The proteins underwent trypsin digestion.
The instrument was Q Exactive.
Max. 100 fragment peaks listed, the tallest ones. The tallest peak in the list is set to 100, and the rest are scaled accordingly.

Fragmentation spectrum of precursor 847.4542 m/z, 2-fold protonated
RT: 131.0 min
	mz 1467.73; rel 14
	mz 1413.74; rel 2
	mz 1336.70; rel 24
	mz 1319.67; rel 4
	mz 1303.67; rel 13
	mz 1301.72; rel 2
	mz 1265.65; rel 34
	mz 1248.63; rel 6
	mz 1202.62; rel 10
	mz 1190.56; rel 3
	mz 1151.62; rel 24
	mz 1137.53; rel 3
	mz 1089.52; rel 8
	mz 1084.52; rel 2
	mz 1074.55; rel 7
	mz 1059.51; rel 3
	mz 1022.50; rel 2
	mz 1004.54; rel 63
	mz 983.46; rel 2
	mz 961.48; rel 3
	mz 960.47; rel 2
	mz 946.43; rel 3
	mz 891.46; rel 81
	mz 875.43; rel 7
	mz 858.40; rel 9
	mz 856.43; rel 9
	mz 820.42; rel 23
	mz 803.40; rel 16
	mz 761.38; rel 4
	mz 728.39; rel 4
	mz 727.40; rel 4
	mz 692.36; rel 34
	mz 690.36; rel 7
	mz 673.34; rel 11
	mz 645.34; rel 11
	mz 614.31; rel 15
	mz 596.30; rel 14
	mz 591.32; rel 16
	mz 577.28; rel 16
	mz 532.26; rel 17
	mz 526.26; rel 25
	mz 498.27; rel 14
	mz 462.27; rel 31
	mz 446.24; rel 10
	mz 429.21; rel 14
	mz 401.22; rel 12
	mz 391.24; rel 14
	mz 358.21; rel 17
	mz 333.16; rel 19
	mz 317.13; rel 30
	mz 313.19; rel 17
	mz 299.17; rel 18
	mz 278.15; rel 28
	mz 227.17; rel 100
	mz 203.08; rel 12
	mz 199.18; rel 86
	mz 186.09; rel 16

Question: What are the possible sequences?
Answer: ILMANFLAQTEALMK
Match confidence: confident
Not ruled out: none

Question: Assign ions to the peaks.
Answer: 278.15 y2+; 391.24 y3+; 462.27 y4+; 591.32 y5+; 692.36 y6+; 820.42 y7+; 891.46 y8+; 446.24 y8++; 1004.54 y9+; 1265.65 y11+; 1336.70 y12+; 1467.73 y13+; 227.17 b2+; 358.21 b3+; 690.36 b6+; 1303.67 b12+; 803.40 y7-NH3+; 1248.63 y11-NH3+; 1319.67 y12-NH3+; 526.26 b5-NH3+; 673.34 b6-NH3+; 199.18 a2+; 186.09 int AN; 203.08 int MA; 317.13 int MAN; 333.16 int ANF

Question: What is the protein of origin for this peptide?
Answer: Glucose-6-phosphate isomerase (G6PI, C0H9M4), residues 423 to 437; number of other genes with the same peptide: 1.